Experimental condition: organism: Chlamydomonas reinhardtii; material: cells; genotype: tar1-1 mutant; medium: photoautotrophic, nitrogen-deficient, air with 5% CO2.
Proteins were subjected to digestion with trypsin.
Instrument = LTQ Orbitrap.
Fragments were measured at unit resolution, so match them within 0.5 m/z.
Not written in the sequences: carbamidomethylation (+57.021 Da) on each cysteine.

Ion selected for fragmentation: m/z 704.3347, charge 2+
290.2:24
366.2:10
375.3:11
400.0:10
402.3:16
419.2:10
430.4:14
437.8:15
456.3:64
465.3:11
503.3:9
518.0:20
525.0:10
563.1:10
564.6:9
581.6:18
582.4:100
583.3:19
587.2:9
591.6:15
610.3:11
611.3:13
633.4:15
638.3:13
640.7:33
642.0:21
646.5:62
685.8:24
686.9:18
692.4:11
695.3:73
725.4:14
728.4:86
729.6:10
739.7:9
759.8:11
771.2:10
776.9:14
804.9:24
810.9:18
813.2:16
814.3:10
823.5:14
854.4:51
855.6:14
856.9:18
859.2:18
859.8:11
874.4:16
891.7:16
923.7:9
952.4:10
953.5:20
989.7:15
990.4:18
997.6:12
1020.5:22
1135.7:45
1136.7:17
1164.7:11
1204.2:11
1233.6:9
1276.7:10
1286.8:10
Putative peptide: ARLDGS(ph)PLVEDR
How sure: 0.99
Chemical formula: C55H95N18O23P | Precursor mass error: -0.5 ppm | Stretches of unproven order: A1-D4, G5-S6, P7-V9
Annotated peaks:
290.2: y2
419.2: y3
728.4: y6
952.4: y8
456.3: b4
989.7: b9
1233.6: b11
854.4: y8-H3PO4
582.4: b6-H3PO4
1020.5: b10-H3PO4
1135.7: b11-H3PO4
695.3: p-H2O(2+)
583.3: b6-H3PO4 iso1
729.6: y6 iso1
855.6: y8-H3PO4 iso1
1136.7: b11-H3PO4 iso1